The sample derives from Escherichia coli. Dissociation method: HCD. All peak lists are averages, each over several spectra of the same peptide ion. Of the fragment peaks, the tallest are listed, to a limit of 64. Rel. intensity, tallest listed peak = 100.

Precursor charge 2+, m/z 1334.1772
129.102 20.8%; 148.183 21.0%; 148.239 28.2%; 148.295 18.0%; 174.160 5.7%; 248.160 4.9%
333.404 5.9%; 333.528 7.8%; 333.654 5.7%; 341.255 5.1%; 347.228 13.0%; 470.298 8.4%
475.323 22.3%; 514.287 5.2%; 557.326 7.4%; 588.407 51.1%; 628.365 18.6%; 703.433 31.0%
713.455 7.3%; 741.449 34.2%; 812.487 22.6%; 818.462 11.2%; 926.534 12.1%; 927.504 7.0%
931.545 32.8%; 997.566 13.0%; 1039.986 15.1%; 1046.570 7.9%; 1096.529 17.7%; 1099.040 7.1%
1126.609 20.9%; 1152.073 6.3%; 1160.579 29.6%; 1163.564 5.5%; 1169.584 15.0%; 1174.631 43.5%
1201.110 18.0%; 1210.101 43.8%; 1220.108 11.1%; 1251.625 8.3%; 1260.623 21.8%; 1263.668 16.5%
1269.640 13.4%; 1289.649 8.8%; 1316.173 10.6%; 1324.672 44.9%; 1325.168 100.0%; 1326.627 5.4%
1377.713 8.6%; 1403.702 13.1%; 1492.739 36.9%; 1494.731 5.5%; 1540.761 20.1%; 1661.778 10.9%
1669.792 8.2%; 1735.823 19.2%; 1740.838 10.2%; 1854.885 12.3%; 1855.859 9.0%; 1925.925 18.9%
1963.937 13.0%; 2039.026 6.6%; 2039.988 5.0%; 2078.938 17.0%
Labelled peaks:
248.160 → y2 +TK
347.228 → y3 +V
475.323 → y4 +K
588.407 → y5 +L
703.433 → y6 +D
818.462 → y7 +D
931.545 → y8 +I
1046.570 → y9 +D
1174.631 → y11 +GA
1289.649 → y12 +D
1403.702 → y13 +N
1540.761 → y14 +H
1669.792 → y15 +E
1740.838 → y16 +A
1855.859 → y17 +N[Deamidated]
2039.988 → y19 +IA
341.255 → b3 +KVL
470.298 → b4 +E
557.326 → b5 +S
628.365 → b6 +A
741.449 → b7 +I
812.487 → b8 +A
129.102 → y1-H2O
713.455 → a7
1325.168 → prec-H2O++
Best candidate: KVLESAIAN[Deamidated]AEHNDGADIDDLKVTK
How sure: very likely, 90%
Close rivals: KVLESAIANAEHN[Deamidated]DGADIDDLKVTK (long shot, 5%)
The doubt is over which residue is modified.
Formula: C113H187N31O43
Monoisotopic mass: 2666.3399 Da
Bond coverage: 20 of 24
From protein: Large ribosomal subunit protein uL22 (rplV, P61175)
Position in protein: 49-73
Organism: Escherichia coli